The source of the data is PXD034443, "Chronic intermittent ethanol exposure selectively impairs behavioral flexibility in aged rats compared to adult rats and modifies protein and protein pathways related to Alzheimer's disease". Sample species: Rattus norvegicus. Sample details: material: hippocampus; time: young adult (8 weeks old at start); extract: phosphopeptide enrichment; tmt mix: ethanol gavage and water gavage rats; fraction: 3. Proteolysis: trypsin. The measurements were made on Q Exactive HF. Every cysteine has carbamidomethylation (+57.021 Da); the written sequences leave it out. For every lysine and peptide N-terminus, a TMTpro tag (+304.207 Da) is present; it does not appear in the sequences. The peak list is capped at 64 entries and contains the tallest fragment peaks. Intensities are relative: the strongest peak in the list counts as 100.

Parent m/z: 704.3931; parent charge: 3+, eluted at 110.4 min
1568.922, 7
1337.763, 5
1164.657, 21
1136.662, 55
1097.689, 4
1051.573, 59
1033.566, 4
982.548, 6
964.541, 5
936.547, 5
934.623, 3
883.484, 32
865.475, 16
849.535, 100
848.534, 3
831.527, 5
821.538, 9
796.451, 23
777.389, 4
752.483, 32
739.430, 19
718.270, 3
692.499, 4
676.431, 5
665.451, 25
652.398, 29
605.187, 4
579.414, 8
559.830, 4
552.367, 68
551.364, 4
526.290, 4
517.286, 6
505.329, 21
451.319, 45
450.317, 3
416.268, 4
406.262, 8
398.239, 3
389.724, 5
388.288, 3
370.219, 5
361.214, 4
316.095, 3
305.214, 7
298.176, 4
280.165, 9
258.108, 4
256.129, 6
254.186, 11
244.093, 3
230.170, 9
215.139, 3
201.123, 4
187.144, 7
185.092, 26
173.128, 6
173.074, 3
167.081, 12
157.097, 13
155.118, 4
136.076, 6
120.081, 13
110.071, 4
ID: TVFSGSVS[Phospho]IPSITK (near certain, 99%)
Modified residues: phosphorylation on S8
Molecular formula: C80[13C]14H158N17[15N]4O30P
Matched intensity: 74%
Bond coverage: 12 of 13
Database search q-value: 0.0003
Protein: Serine/threonine-protein kinase MRCK alpha (Cdc42bpa, O54874)
Location: 1606-1619
Protein's organism: Rattus norvegicus
Annotation: y5 849.535; y2 552.367; b8-H3PO4 1051.573; y1 451.319; y4 752.483; b6 883.484; b3 652.398; int PS 185.092; y3 665.451; b5 796.451; b9-H3PO4 1164.657; b2 505.329; b4 739.430; b6-H2O 865.475; imm(F) 120.081; int PS-CO 157.097; int PS-H2O 167.081; int IPS-H2O 280.165; b1 406.262; whole tag 305.214; int IT-CO 187.144; int SI-CO 173.128; b7 982.548; y5-H2O 831.527; b7-H2O 964.541; int IPS 298.176; int SI 201.123; y5-H2O++ 416.268; int IT 215.139